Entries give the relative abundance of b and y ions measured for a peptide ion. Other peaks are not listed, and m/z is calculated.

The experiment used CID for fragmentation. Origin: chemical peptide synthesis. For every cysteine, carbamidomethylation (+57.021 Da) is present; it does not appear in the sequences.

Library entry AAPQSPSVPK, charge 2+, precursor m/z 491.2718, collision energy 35
1) 244.166 = 4% y_2
2) 420.235 = 100% y_8^2+
3) 614.351 = 2% y_6
4) 738.378 = 6% b_8
5) 839.462 = 3% y_8

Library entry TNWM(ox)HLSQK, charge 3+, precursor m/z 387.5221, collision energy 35
1) 216.098 = 10% b_2
2) 238.147 = 1% y_4^2+
3) 306.677 = 3% y_5^2+
4) 343.639 = 2% b_5^2+
5) 362.203 = 6% y_3
6) 380.195 = 5% y_6^2+
7) 473.234 = 100% y_7^2+
8) 475.287 = 4% y_4
9) 530.256 = 15% y_8^2+
10) 612.346 = 3% y_5

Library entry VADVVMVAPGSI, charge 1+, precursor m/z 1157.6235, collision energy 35
1) 373.208 = 4% y_4
2) 385.208 = 2% b_4
3) 444.245 = 7% y_5
4) 484.277 = 2% b_5
5) 543.314 = 1% y_6
6) 615.317 = 17% b_6
7) 674.354 = 4% y_7
8) 714.385 = 36% b_7
9) 773.423 = 1% y_8
10) 785.423 = 100% b_8
11) 882.475 = 2% b_9
12) 939.497 = 5% b_10
13) 1026.529 = 27% b_11

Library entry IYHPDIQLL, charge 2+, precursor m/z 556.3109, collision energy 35
1) 245.186 = 14% y_2
2) 373.245 = 3% y_3
3) 414.214 = 4% b_3
4) 434.222 = 20% b_7^2+
5) 490.764 = 100% b_8^2+
6) 499.769 = 1% y_8^2+
7) 626.293 = 1% b_5
8) 698.408 = 4% y_6
9) 739.377 = 8% b_6
10) 867.436 = 45% b_7
11) 980.520 = 21% b_8

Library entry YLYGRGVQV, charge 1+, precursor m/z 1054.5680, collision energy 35
1) 345.213 = 1% y_3
2) 402.235 = 1% y_4
3) 440.218 = 7% b_3
4) 497.239 = 6% b_4
5) 558.336 = 5% y_5
6) 615.357 = 12% y_6
7) 653.341 = 100% b_5
8) 710.362 = 15% b_6
9) 778.421 = 18% y_7
10) 809.430 = 33% b_7
11) 891.505 = 7% y_8
12) 937.489 = 89% b_8